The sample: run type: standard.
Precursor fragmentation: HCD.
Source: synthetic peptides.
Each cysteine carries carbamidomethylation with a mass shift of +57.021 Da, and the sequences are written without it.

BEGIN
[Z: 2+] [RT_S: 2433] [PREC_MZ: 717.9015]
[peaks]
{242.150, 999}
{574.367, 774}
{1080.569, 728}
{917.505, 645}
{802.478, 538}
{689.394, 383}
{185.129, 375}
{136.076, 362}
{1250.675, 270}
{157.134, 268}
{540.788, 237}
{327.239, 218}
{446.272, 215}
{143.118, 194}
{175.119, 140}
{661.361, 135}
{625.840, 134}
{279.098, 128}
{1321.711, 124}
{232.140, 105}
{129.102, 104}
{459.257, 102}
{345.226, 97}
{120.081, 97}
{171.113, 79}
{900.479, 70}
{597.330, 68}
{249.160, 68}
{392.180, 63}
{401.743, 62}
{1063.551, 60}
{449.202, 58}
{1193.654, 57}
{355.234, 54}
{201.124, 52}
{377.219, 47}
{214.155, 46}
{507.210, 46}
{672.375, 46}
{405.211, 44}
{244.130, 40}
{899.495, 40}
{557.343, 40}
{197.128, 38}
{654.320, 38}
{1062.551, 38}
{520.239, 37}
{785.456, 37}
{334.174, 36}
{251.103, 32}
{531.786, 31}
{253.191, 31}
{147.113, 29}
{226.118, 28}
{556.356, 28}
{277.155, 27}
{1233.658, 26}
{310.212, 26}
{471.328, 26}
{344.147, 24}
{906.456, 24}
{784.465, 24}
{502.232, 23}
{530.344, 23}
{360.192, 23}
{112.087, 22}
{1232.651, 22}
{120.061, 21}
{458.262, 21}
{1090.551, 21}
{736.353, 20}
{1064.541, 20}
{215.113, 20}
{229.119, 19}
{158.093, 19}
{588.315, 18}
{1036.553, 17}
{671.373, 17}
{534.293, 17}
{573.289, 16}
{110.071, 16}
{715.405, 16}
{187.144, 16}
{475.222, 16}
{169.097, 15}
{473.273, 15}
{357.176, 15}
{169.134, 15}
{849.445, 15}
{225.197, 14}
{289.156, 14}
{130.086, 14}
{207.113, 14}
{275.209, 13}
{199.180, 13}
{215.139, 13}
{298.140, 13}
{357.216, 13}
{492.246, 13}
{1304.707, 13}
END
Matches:
1. IAGLYDLDKTLGR (99%)
Calculated mass: 1433.7878 Da
Mass error: +0.4 ppm
Matched intensity: 89%
Backbone bonds with an ion: 12 of 12
Precursor neutral mass: 1433.788 Da
Order not shown by the fragments: none
Labelled peaks: imm(R-NH3) (112.087); imm(Y) (136.076); int(GL-CO) (143.118); a2 (157.134); y1-NH3 (158.093); int(GL) (171.113); y1 (175.119); b2 (185.129); int(TL-CO) (187.144); int(TL-H2O) (197.128); int(DL-CO) (201.124); a3 (214.155); y2-NH3 (215.113); int(TL) (215.139); int(DL) (229.119); y2 (232.140); b3 (242.150); int(DK) (244.130); int(LY-CO) (249.160); int(YD-CO) (251.103); int(LY) (277.155); int(YD) (279.098); a4 (327.239); int(GLY) (334.174); int(DLD) (344.147); y3 (345.226); b4 (355.234); int(LDK) (357.216); int(LYD) (392.180); y7^2 (401.743); int(AGLY) (405.211); y4 (446.272); int(GLYD) (449.202); int(LDKT) (458.262); y8^2 (459.257); int(YDLD) (507.210); y9-H2O^2 (531.786); y9^2 (540.788); y5-H2O (556.356); y5-NH3 (557.343); y5 (574.367); y10^2 (597.330); y11^2 (625.840); y12^2 (661.361); y6 (689.394); y7-H2O (784.465); y7-NH3 (785.456); y7 (802.478); y8-H2O (899.495); y8-NH3 (900.479); y8 (917.505); y9-H2O (1062.551); y9-NH3 (1063.551); y9 (1080.569); y10 (1193.654); y11-NH3 (1233.658); y11 (1250.675); y12 (1321.711)